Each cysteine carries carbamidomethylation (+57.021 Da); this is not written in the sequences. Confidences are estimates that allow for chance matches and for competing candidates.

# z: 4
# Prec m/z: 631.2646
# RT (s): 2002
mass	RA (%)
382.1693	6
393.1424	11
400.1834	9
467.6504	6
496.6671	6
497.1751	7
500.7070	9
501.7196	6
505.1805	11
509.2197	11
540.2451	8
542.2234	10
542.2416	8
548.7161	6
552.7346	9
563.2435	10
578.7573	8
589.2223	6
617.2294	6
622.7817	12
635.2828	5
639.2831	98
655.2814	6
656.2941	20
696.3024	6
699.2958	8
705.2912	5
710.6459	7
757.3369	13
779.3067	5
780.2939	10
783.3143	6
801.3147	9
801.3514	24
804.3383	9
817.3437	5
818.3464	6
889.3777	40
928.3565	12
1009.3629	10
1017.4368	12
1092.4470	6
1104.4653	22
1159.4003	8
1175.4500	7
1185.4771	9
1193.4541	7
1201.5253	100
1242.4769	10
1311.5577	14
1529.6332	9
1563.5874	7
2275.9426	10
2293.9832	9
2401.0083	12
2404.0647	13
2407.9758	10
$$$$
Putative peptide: NDYYSHNDPSQPSQSYPHDDR
Reliability: 99%
Calculated mass: 2521.0167 Da
Share of listed intensity explained: 65%
Order taken from the database: D2-Y3, Y4-H6, N7-D8, P9-S10, S15-Y16, H18-D20
What each peak is:
- 393.1424: b(3)
- 400.1834: internal SQPS
- 496.6671: b(8)-17^2
- 500.7070: y(8)-17^2
- 505.1805: b(8)^2
- 509.2197: y(8)^2
- 542.2234: y(4)
- 552.7346: y(9)^2
- 563.2435: internal PSQSY
- 639.2831: y(5)
- 656.2941: y(11)-18^2
- 710.6459: y(18)^3
- 757.3369: y(13)^2
- 780.2939: b(6)
- 783.3143: b(20)^3
- 817.3437: b(14)^2
- 889.3777: y(7)
- 1009.3629: b(8)
- 1017.4368: y(8)
- 1104.4653: y(9)
- 1175.4500: b(10)-18
- 1193.4541: b(10)
- 1201.5253: y(10)
- 1311.5577: y(11)-18
- 2275.9426: y(19)-17
- 2407.9758: y(20)

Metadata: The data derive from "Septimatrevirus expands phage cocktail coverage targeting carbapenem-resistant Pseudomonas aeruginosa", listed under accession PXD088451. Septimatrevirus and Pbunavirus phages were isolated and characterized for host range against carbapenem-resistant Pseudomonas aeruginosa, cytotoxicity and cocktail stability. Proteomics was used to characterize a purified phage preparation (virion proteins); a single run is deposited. Proteins were subjected to digestion with trypsin. The mass spectrometer was timsTOF HT.